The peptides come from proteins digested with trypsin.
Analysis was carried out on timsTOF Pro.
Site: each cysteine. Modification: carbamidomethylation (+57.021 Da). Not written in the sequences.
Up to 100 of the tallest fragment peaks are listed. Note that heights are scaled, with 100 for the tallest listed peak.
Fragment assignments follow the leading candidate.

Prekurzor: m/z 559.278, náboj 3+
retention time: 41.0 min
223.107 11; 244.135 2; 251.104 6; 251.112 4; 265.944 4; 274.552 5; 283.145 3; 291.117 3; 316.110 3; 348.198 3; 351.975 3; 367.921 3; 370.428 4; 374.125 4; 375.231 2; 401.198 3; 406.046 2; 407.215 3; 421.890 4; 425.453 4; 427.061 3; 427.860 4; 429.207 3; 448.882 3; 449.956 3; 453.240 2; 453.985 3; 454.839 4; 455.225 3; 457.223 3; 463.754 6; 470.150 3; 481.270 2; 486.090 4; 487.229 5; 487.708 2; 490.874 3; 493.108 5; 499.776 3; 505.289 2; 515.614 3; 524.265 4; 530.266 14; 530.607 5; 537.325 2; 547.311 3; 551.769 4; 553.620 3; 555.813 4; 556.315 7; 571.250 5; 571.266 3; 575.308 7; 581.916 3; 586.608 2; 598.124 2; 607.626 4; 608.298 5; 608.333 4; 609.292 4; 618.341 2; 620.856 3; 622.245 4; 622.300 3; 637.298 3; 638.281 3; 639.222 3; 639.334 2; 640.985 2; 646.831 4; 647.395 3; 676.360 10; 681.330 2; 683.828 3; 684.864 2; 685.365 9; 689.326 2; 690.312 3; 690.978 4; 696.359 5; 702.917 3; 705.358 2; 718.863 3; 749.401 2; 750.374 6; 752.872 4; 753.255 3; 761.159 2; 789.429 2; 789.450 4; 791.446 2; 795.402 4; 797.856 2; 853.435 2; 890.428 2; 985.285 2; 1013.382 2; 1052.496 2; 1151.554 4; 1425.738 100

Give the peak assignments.
m/z 375.231: y3+
m/z 575.308: y5+
m/z 676.360: y6+
m/z 789.450: y7+
m/z 463.754: y8++
m/z 555.813: y10++
m/z 684.864: y12++
m/z 1425.738: y13+
m/z 530.266: y14+++
m/z 251.104: b2+
m/z 547.311: y10-NH3++
m/z 223.107: a2+

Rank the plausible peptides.
SYGEELAHLTAEVTR
Certainty: near certain, 99%